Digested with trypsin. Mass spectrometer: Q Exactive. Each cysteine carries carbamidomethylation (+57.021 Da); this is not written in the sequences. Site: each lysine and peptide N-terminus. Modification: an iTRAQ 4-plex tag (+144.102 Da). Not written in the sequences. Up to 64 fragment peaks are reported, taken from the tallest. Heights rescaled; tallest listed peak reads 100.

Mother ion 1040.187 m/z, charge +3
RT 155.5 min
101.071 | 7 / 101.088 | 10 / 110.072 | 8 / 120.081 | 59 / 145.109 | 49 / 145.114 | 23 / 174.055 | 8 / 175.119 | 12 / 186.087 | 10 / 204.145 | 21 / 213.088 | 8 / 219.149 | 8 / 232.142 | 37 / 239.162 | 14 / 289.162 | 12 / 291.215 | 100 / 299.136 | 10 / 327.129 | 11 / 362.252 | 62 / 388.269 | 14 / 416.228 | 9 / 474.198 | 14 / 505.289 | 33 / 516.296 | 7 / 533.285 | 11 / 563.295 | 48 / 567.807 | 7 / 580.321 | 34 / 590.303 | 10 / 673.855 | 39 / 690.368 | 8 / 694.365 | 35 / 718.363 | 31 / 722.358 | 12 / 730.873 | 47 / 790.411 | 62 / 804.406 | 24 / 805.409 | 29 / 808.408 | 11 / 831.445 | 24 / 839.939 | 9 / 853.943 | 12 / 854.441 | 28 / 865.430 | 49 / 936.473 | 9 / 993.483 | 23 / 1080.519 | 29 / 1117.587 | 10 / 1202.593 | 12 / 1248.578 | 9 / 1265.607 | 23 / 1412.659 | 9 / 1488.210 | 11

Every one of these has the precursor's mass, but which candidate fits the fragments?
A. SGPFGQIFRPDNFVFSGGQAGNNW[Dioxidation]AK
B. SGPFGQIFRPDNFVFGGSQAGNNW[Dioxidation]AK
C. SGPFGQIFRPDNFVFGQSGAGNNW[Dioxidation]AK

C, i.e. SGPFGQIFRPDNFVFGQSGAGNNW[Dioxidation]AK.

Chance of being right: 90%
Peak assignments: 291.215 = y1 | 362.252 = y2 | 120.081 = imm(F) | 865.430 = y6 | 145.109 = whole tag | 563.295 = y3-NH3 | 730.873 = b12 2+ | 673.855 = b11 2+ | 232.142 = b1 | 694.365 = y4 | 580.321 = y3 | 505.289 = a4 | 718.363 = b6 | 1080.519 = y9 | 831.445 = b7 | 804.406 = b13 2+ | 1265.607 = y11 | 993.483 = y8 | 204.145 = a1 | 474.198 = int PDNF | 722.358 = b12-NH3 2+ | 289.162 = b2 | 853.943 = b14 2+ | 533.285 = b4 | 808.408 = y5 | 327.129 = int PDN | 1117.587 = b9-NH3 | 590.303 = b5 | 186.087 = int GQ | 936.473 = y7 | 1412.659 = y12 | 1248.578 = y11-NH3 | 690.368 = a6 | 213.088 = int PD | 567.807 = b9 2+ | 101.071 = imm(Q)